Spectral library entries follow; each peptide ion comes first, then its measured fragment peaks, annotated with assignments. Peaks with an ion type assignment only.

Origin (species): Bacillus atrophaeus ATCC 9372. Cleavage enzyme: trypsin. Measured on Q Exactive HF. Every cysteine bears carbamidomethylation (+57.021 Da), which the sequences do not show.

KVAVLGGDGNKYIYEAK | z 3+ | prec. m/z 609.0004
129.102	100	y1-18
130.086	10	y1-17
136.076	12	Imm-Y
147.113	17	y1
200.139	8	y2-18
200.175	5	a2
218.150	24	y2
270.182	11	internal VAV
329.183	7	y3-18
347.191	7	y3
510.258	7	y4
511.361	7	b5
657.817	11	y12^2
714.364	25	y13^2
714.862	27	y13^2+i
740.423	7	b8
786.397	15	y6
799.411	24	y15^2
799.917	32	y15^2+i
848.947	15	y16^2
1314.615	12	y12
ID confidence: secure

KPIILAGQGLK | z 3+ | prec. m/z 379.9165
84.045	7	Imm-Q-17
84.081	19	Imm-K-17
86.097	100	Imm-L/I
101.071	4	Imm-Q
129.065	4	internal AG
129.102	16	y1-18
130.086	8	y1-17
147.113	16	y1
183.148	5	internal PI-28
186.087	4	internal GQ
211.144	7	internal PI
226.153	9	b2
243.109	10	internal GQG
260.196	3	y2
314.144	4	internal AGQG
317.216	11	y3
321.229	10	b3-18
324.227	8	internal PII
339.238	22	b3
428.249	4	y4-17
434.308	4	b4-18
435.299	3	b4-17
445.278	7	y4
452.322	58	b4
485.265	3	y5-17
502.297	33	y5
537.408	3	a5
565.408	18	b5
573.335	41	y6
686.416	5	y7
ID confidence: secure

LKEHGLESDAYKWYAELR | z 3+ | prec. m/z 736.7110
175.118	17	y1
267.107	9	internal EH
288.204	34	y2
292.165	10	internal YK
483.261	10	y7^2
488.278	15	y4
600.309	7	y9^2
613.303	14	b11-18^2
622.289	7	b11^2
651.346	46	y5
837.425	100	y6
850.916	22	y14^2
919.446	21	y15^2
965.512	19	y7
974.967	17	y16-18^2
975.454	12	y16-17^2
983.954	18	y16^2
1009.485	12	b9
1080.519	21	b10
1128.583	8	y8
1226.572	8	b11-17
1243.582	31	b11
ID confidence: secure